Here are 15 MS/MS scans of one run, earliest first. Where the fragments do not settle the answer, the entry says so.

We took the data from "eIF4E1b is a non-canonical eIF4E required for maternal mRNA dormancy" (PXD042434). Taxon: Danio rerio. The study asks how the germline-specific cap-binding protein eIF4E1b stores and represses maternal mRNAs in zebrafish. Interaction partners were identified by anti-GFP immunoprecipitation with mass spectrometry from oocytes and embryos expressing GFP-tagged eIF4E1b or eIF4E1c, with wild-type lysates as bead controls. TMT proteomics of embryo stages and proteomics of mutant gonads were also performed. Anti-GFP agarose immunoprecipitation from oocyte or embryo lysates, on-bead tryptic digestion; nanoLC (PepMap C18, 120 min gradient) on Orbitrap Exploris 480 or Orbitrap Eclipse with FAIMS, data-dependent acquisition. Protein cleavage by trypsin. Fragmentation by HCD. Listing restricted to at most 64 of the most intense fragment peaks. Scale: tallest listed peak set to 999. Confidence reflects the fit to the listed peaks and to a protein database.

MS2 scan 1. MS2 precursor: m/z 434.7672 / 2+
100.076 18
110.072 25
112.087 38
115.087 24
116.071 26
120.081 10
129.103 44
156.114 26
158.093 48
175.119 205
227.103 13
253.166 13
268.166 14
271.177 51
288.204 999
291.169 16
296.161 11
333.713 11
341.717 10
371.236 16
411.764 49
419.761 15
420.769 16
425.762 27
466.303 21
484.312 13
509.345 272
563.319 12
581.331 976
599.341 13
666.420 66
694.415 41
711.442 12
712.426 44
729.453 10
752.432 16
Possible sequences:
#1 VGVLPDLR [very weak, 30%]
#2 something else [moderate, 70%]
Fragment annotation:
immonium R-NH3 112.087
a2 129.103
y1-NH3 158.093
y1 175.119
y2-NH3 271.177
y2 288.204
parent-H2O++ 425.762
b5 466.303
b6-H2O 563.319
b6 581.331
a7 666.420
b7 694.415
y7-NH3 752.432

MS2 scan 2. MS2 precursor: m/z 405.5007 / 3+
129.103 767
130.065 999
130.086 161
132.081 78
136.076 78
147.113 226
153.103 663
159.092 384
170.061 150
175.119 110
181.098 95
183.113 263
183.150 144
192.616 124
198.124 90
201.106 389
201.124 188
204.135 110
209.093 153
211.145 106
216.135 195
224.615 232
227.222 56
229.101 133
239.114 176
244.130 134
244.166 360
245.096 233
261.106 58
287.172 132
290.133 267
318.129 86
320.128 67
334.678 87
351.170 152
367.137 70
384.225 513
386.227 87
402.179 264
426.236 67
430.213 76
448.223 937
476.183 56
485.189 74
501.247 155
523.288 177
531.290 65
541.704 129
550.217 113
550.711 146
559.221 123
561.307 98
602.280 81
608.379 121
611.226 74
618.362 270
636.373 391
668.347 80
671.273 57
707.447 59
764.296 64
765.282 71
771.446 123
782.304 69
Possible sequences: unknown

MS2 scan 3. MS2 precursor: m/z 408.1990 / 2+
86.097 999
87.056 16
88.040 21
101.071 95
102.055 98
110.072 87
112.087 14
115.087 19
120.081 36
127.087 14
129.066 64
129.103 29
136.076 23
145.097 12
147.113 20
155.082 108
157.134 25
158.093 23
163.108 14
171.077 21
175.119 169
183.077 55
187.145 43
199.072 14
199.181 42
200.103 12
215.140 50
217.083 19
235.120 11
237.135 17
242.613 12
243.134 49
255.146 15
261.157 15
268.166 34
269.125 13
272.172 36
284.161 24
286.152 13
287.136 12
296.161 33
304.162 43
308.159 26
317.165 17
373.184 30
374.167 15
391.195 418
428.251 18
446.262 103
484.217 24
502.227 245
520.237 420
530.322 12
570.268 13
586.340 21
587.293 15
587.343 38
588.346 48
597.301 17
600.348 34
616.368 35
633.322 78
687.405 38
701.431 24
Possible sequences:
#1 (-17.03)-QALESER [strong, 90%]
Calculated mass: 814.3821 Da
Residues whose order the peaks leave open: Q1-A2
Fragment annotation:
immonium L/I 86.097
immonium Q 101.071
immonium E 102.055
immonium R-NH3 112.087
a2 155.082
y1-NH3 158.093
y1 175.119
b2 183.077
internal ES-H2O 199.072
internal LE-CO 215.140
internal ES 217.083
internal LE 243.134
a3 268.166
y2-H2O 286.152
y2-NH3 287.136
b3 296.161
y2 304.162
y5-H2O++ 308.159
y5++ 317.165
y3-H2O 373.184
y3-NH3 374.167
y3 391.195
y4-H2O 502.227
y4 520.237
y5 633.322

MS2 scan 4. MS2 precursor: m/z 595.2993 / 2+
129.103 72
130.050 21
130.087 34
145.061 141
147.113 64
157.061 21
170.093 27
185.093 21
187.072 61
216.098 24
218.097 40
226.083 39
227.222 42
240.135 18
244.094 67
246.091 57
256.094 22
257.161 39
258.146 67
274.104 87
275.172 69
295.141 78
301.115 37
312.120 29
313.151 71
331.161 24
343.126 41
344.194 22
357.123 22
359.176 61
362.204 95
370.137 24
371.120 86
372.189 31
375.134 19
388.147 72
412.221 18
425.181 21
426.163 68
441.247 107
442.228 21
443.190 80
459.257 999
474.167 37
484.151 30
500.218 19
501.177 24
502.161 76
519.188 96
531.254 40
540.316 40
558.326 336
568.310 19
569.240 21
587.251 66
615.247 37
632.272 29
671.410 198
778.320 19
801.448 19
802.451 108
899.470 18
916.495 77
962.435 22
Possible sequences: unidentified

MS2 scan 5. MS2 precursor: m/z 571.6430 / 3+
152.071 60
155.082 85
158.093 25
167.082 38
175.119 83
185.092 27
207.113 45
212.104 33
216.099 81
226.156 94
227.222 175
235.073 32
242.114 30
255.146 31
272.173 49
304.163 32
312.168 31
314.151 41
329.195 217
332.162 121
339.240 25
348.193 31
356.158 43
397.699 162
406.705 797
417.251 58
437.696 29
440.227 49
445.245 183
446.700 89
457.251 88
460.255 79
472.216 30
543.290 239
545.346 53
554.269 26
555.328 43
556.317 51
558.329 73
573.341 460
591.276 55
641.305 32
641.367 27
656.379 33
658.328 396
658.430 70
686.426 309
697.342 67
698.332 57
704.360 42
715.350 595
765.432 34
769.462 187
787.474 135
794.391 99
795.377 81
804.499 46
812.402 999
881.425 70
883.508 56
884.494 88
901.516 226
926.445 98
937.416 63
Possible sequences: no peptide assigned

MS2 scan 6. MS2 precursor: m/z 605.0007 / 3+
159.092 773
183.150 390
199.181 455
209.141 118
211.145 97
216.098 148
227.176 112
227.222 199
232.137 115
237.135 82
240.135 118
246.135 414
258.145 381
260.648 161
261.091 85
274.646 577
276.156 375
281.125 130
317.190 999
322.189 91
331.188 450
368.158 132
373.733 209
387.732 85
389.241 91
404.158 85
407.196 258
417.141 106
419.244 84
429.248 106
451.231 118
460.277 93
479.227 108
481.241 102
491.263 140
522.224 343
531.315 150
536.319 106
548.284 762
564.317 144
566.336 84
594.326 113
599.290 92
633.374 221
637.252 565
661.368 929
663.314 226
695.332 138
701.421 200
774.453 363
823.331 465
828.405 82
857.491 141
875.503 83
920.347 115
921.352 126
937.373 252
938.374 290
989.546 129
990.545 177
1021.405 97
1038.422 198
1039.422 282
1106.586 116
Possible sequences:
#1 LLETHIYNQGLAAIEK [strong, 90%]
Calculated mass: 1811.9781 Da
Residues whose order the peaks leave open: E3-H5, Y7-Q9, G10-L11, E15-K16
Fragment annotation:
a2 199.181
b2 227.176
y2-H2O 258.145
y2 276.156
y3 389.241
y4 460.277
y5 531.315
b9-NH3++ 548.284
b5 594.326
y7 701.421
y10 1106.586

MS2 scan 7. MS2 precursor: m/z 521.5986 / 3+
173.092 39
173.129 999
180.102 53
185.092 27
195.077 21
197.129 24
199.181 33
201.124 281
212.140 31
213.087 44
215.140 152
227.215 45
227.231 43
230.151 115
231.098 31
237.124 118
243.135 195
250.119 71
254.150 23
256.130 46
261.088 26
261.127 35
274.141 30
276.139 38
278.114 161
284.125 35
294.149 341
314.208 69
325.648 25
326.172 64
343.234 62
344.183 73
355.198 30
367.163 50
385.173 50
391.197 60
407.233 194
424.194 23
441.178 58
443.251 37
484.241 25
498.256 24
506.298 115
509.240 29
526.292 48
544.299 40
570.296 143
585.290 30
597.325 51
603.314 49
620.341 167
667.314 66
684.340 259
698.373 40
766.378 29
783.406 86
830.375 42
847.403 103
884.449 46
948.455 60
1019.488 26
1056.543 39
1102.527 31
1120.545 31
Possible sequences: unassigned

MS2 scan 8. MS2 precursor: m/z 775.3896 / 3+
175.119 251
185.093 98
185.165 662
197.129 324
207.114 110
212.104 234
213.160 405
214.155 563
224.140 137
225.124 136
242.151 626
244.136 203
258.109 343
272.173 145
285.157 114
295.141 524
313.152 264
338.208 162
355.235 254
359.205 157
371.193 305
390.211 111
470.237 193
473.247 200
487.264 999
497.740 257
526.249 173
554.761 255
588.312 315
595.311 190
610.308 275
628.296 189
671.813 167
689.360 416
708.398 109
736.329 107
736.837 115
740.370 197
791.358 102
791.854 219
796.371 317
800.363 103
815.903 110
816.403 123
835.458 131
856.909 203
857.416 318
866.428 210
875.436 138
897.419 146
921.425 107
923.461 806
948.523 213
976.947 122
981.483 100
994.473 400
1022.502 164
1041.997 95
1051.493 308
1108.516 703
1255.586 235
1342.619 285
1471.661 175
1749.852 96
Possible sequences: unknown

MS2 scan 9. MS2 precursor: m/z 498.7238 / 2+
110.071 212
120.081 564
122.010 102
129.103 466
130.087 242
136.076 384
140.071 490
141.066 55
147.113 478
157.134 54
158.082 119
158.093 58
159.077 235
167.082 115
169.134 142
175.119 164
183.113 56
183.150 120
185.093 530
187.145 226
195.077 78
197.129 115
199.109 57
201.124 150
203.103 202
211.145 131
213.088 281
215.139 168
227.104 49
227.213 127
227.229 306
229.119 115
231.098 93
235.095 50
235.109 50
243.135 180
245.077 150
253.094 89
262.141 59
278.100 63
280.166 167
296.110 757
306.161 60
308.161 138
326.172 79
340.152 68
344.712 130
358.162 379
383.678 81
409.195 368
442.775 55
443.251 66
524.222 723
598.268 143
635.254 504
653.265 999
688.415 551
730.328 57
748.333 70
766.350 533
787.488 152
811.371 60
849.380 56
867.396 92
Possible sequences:
#1 ETLEDLC[+45.9877]K [strong, 90%]
Fragment annotation:
y1-H2O 129.103
y1-NH3 130.087
y1 147.113
internal TL-CO 187.145
internal TL-H2O 197.129
internal DL-CO 201.124
a2 203.103
b2-H2O 213.088
internal TL 215.139
internal DL 229.119
b2 231.098
internal LE 243.135
internal ED 245.077
y2-H2O 278.100
y2 296.110
b3-H2O 326.172
internal LED-H2O 340.152
internal LED 358.162
y6++ 383.678
y3 409.195
y4 524.222
y5-H2O 635.254
y5 653.265
y6-H2O 748.333
y6 766.350
y7-H2O 849.380
y7 867.396

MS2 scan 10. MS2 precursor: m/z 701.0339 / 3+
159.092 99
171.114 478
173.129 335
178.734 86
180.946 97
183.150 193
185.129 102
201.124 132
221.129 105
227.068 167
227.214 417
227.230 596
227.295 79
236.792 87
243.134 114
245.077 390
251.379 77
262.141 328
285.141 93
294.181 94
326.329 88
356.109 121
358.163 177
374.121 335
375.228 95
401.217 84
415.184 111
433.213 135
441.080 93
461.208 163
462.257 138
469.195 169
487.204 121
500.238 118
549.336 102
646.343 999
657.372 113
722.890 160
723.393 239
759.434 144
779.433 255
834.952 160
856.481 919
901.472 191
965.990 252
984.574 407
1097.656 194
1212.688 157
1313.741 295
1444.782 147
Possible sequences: unidentified

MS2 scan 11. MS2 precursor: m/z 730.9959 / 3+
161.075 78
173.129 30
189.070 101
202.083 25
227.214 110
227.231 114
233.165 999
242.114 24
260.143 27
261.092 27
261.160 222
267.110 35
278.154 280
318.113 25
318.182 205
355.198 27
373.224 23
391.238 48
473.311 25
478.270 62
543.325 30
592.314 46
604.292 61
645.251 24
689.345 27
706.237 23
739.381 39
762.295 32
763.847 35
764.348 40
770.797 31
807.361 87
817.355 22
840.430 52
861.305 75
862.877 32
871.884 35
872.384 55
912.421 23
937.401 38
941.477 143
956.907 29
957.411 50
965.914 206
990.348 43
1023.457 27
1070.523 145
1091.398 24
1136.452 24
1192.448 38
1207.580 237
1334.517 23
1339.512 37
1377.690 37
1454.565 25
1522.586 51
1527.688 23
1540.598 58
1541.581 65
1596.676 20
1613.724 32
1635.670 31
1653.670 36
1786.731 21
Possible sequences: unassigned

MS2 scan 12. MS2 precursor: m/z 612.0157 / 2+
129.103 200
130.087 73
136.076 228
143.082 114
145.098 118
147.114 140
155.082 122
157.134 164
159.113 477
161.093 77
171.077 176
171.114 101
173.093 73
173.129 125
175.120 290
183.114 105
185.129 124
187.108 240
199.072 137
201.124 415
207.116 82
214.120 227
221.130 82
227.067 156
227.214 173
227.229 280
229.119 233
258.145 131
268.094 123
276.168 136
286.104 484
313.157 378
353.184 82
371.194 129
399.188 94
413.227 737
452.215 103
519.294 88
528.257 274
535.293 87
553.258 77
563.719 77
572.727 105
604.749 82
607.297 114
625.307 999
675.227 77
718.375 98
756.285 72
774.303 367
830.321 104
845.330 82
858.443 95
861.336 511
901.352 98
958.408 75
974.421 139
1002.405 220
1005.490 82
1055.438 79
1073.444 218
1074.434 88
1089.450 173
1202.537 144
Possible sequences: not identified

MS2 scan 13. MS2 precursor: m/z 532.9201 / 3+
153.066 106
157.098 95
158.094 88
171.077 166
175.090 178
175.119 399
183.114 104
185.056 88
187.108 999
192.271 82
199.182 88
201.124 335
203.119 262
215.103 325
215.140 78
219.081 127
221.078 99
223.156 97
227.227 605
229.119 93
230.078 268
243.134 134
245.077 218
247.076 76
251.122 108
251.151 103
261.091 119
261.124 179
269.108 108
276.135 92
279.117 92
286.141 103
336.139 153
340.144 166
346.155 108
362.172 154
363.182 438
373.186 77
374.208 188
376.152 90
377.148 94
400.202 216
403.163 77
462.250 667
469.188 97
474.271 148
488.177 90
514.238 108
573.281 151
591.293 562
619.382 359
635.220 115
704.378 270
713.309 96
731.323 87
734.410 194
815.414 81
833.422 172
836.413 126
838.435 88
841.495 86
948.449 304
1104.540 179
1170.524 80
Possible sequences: no reliable match

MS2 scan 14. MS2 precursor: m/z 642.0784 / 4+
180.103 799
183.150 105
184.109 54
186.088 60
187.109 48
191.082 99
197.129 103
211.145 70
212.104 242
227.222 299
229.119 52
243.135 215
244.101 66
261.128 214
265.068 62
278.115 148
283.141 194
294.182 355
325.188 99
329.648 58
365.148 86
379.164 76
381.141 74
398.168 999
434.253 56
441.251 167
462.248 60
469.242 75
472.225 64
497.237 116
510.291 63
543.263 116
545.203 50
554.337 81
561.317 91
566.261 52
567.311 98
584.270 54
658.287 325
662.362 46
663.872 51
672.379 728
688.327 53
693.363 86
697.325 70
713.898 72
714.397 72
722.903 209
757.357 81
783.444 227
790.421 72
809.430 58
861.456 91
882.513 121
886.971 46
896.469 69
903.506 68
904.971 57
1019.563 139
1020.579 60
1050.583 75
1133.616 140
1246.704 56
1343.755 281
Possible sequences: unidentified

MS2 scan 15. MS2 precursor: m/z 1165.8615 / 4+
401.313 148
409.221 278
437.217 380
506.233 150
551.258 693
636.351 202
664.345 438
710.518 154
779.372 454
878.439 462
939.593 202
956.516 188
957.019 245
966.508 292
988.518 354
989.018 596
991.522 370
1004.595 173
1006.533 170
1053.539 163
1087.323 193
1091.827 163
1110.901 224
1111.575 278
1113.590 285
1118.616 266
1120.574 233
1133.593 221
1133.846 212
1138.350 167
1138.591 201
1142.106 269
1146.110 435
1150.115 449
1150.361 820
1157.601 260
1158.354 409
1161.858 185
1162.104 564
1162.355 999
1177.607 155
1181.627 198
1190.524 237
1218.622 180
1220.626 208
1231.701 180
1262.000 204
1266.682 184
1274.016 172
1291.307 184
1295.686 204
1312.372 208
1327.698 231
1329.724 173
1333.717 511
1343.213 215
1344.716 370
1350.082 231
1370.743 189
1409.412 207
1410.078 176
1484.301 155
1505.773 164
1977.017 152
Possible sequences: no peptide assigned